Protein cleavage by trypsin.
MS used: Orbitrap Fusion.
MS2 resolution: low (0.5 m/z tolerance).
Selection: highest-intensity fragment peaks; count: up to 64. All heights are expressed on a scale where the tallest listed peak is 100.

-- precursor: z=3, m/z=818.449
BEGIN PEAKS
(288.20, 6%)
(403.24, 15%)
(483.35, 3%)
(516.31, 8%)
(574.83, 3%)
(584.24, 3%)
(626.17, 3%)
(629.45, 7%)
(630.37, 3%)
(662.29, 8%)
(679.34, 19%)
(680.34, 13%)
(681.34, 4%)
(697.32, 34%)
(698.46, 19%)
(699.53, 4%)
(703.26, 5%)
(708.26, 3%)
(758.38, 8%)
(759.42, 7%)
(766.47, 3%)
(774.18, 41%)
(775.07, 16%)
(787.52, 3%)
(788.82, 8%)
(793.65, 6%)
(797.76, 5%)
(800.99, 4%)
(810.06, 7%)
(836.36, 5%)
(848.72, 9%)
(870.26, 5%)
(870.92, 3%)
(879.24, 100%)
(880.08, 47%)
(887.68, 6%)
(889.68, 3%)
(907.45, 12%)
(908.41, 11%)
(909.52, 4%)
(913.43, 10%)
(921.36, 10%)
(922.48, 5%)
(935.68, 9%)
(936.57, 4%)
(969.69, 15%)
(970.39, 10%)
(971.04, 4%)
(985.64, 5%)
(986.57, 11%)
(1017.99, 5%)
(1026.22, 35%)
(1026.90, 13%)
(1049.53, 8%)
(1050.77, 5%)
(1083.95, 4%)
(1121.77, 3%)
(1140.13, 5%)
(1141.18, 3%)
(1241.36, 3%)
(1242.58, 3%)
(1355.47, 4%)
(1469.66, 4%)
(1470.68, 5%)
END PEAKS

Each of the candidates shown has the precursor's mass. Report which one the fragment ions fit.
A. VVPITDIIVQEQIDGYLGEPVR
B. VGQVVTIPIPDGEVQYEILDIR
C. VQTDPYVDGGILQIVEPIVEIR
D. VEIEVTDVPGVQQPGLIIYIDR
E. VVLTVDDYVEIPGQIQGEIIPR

Choose B, VGQVVTIPIPDGEVQYEILDIR.

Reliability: high, 99%
Matched peaks:
- y(15)++, 879.24
- y(13)++, 774.18
- b(19)++, 1026.22
- b(7), 697.32
- b(7)-H2O, 679.34
- b(7) 13C, 698.46
- y(3), 403.24
- b(18)++, 969.69
- y(18)-H2O++ or y(18)-NH3++, 1026.90
- b(9), 907.45
- y(7), 921.36
- b(17)++, 913.43
- y(16)++, 935.68
- b(16)++, 848.72
- y(6), 758.38
- y(4), 516.31
- y(8), 1049.53
- y(5), 629.45
- y(2), 288.20
- y(7) 13C, 922.48
- b(5), 483.35
- y(5) 13C, 630.37
- y(9)++, 574.83
- b(6), 584.24